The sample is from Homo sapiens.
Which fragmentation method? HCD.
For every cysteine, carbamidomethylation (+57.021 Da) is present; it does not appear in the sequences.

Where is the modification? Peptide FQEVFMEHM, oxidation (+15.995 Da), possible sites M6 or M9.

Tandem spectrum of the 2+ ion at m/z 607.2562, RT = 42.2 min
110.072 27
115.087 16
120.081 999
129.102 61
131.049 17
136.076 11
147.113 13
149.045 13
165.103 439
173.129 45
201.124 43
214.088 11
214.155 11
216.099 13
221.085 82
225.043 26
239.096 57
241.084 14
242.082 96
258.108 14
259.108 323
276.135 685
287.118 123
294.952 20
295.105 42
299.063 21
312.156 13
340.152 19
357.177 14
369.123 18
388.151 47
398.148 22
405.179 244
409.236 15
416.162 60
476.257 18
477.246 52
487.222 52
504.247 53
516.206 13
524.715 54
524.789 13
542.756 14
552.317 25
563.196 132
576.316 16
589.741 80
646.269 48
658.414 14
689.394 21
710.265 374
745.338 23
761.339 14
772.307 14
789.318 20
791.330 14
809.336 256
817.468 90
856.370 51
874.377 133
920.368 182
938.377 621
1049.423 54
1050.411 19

The modification is on M6: FQEVFM[+15.9949]EHM. Checked against y2 at 287.118 and y3 at 416.162: M6 fits, no fit for M9.

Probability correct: 0.99
Assignments:
y2: 287.118
y3: 416.162
y4: 563.196
y5: 710.265
y6: 809.336
y7: 938.377
b2: 276.135
b3: 405.179
b4: 504.247
y3-H2O: 398.148
y5-CH4SO: 646.269
y6-CH4SO: 745.338
y6-H2O: 791.330
y7-CH4SO: 874.377
y7-H2O: 920.368
y8-H2O^2+: 524.715
b2-NH3: 259.108
b3-NH3: 388.151
b4-NH3: 487.222
internal QE: 258.108
internal QEV: 357.177
imm H: 110.072
imm F: 120.081